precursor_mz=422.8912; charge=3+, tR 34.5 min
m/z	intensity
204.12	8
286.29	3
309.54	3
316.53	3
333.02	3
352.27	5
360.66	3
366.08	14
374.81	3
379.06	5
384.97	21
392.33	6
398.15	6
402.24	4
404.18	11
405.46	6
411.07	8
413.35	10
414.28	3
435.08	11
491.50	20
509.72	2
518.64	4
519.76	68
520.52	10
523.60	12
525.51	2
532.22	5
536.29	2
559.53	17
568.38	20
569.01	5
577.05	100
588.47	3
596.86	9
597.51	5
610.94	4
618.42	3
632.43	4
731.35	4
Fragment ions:
204.12  y2
286.29  b4
374.81  b8++
384.97  y10+++
404.18  y11+++
435.08  y7++
491.50  y8++
519.76  y9++
532.22  b10++
536.29  b6
577.05  y10++
632.43  y5
Best hit: GGNGIHVLWEGK - very high, 99%
Elemental formula: C57H87N17O16 | Calculated mass: 1265.6517 Da | Error: +0.1 ppm | Explained intensity: 59% | Bond coverage: 9 of 11 | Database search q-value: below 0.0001

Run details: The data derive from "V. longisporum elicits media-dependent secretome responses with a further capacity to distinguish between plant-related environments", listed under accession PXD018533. The sample under study is from Verticillium longisporum. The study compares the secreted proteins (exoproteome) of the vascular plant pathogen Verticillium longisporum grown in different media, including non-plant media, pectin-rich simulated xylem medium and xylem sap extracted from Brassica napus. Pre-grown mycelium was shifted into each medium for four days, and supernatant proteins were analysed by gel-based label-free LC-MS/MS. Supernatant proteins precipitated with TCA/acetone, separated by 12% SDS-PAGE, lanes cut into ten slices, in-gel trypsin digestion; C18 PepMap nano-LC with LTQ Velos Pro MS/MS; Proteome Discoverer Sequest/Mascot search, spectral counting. Sample conditions: strain: Vl43; material: culture supernatant (exoproteome); medium: simulated xylem medium; time: 4 days in test medium after 4 days pre-culture. The proteins had been digested by trypsin. MS2 spectra: CID, acquired on LTQ Orbitrap Velos. The fragment scans are low resolution (about ±0.5 m/z).